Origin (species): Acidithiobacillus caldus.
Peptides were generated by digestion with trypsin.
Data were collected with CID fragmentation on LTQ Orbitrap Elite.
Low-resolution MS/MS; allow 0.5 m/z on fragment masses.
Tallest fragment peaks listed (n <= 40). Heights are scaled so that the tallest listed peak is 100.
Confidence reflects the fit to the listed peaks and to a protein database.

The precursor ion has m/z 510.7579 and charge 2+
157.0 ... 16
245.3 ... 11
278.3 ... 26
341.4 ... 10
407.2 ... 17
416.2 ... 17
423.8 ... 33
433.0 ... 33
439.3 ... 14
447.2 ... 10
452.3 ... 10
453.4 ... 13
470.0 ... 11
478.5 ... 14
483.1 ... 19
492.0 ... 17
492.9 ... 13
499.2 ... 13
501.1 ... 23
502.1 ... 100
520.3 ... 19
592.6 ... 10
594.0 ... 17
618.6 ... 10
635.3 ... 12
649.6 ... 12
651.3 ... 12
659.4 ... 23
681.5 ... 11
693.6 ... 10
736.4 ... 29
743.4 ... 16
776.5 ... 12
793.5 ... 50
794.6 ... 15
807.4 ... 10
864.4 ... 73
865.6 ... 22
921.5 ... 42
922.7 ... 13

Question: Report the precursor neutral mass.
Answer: The neutral mass is 1019.501 Da, from (m/z − 1.00728) × 2.

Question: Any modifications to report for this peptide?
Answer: No, there is none to report.

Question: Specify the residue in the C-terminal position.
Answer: Lysine, symbol K.

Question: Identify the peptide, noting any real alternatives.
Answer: VGAGSEIEMK
Estimated confidence: 99%

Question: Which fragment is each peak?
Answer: y3 (407.2), y4 (520.3), y6 (736.4), y7 (793.5), y8 (864.4), y8^2 (433.0), y9 (921.5), b2 (157.0), b8 (743.4), y8-18^2 (423.8), prec-18^2 (502.1), y7 isotope (794.6), y8 isotope (865.6), y9 isotope (922.7)

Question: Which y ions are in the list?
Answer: y3, y4, y6, y7, y8 and y9.

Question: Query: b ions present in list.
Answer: b2 and b8.